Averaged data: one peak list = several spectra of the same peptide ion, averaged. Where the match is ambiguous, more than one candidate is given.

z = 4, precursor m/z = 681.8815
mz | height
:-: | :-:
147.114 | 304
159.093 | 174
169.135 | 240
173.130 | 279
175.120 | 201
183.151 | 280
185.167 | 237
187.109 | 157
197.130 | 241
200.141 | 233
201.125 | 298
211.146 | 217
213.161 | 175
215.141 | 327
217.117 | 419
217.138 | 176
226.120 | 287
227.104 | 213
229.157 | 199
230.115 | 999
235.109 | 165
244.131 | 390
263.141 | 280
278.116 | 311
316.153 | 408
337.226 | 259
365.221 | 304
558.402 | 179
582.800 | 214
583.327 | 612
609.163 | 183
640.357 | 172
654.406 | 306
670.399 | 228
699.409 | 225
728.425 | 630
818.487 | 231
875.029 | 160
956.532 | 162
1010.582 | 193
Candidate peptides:
- YNLTDINAAIALTQLVKLEHLNTR, probability 90%
Modified residues: none
Elemental formula: C121H202N34O37
Theoretical neutral mass: 2723.4970 Da
Share of listed intensity explained: 11%
Bond coverage: 6 of 23
Protein's organism: Escherichia coli
Peak identities: y1 = 175.120 | b2 = 278.116 | y5 = 640.357 | y14++ = 818.487 | y15++ = 875.029 | y8 = 1010.582

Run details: Source organism: Escherichia coli. How were the ions fragmented? By HCD.